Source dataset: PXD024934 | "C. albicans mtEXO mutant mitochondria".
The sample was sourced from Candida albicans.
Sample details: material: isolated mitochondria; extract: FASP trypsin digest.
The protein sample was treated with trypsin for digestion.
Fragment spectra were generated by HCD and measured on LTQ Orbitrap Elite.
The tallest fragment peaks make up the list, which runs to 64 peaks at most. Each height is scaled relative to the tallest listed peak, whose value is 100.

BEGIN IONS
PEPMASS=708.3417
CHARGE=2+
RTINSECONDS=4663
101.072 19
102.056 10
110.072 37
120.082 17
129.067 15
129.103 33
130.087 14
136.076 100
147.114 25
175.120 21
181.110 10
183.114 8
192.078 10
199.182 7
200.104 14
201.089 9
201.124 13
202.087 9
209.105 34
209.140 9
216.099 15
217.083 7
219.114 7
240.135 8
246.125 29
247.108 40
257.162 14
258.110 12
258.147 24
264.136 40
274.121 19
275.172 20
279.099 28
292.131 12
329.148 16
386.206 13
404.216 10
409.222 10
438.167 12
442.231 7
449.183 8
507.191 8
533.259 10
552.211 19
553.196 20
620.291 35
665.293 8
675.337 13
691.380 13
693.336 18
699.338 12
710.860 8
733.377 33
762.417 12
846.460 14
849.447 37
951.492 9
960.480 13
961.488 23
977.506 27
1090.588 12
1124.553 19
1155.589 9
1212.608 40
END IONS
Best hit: QYYDILSEEQK
Estimated probability: 99%
Chemical formula: C63H94N14O23
Error: +5.1 ppm
Intensity explained: 53%
Bonds covered: 9 of 10
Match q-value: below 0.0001
Residues whose order the peaks leave open: Q1-Y2
Peak annotations:
147.114 → y(1)
275.172 → y(2)
404.216 → y(3)
533.259 → y(4)
620.291 → y(5)
733.377 → y(6)
846.460 → y(7)
961.488 → y(8)
1124.553 → y(9)
292.131 → b(2)
129.103 → y(1)-H2O
130.087 → y(1)-NH3
257.162 → y(2)-H2O
258.147 → y(2)-NH3
386.206 → y(3)-H2O
274.121 → b(2)-H2O
438.167 → b(3)-NH3
552.211 → b(4)-H2O
553.196 → b(4)-NH3
665.293 → b(5)-H2O
101.072 → a(1)
264.136 → a(2)
699.338 → p-H2O²⁺
183.114 → int. LS-H2O
201.124 → int. LS
217.083 → int. SE
258.110 → int. EQ
279.099 → int. YD
102.056 → E immonium
136.076 → Y immonium